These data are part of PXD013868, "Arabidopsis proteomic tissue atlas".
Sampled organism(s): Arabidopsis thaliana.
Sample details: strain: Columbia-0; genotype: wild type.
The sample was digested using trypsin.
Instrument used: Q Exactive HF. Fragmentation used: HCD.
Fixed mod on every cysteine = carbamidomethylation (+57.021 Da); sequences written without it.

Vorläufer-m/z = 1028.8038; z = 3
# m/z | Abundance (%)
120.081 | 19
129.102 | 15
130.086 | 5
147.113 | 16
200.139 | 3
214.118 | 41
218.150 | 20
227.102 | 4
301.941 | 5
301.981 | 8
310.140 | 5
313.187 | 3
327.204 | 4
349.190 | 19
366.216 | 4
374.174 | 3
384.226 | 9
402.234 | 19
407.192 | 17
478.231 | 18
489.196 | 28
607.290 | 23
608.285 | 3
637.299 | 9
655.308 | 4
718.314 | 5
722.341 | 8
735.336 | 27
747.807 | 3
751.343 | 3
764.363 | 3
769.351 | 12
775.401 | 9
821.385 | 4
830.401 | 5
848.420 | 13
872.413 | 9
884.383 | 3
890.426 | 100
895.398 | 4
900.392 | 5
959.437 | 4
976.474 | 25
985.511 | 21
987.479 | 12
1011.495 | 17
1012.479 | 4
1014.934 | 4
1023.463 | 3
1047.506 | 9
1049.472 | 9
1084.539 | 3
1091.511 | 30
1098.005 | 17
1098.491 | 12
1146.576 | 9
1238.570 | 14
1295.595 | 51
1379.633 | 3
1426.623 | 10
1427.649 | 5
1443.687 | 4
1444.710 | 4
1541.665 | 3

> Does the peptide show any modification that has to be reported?
No.

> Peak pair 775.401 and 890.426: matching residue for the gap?
Peak-to-peak difference 115.025; matches aspartate (D), residue mass 115.027.

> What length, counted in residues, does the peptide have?
Its length is 27 residues.

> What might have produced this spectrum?
KATTPEFDPPPDFTNMGFDQIQEEMAK
How sure: confident, 99%

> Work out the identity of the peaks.
* 120.081 = immonium F
* 129.102 = y(1)-H2O
* 130.086 = y(1)-NH3
* 147.113 = y(1)
* 200.139 = b(2)
* 218.150 = y(2)
* 227.102 = PE internal
* 310.140 = DPP internal
* 349.190 = y(3)
* 374.174 = PEF internal
* 384.226 = b(4)-H2O
* 402.234 = b(4)
* 407.192 = DPPP internal
* 478.231 = y(4)
* 489.196 = PEFD internal
* 655.308 = PPPDFT internal
* 718.314 = y(6)-NH3
* 722.341 = b(13)^2+
* 735.336 = y(6)
* 764.363 = b(14)-NH3^2+
* 775.401 = b(7)
* 821.385 = b(15)-NH3^2+
* 830.401 = y(7)-H2O
* 848.420 = y(7)
* 872.413 = b(8)-H2O
* 890.426 = b(8)
* 895.398 = b(16)^2+
* 959.437 = y(8)-NH3
* 976.474 = y(8)
* 987.479 = b(9)
* 1049.472 = y(18)^2+
* 1084.539 = b(10)
* 1091.511 = y(9)
* 1098.005 = y(19)^2+
* 1238.570 = y(10)
* 1295.595 = y(11)
* 1426.623 = y(12)
* 1443.687 = b(13)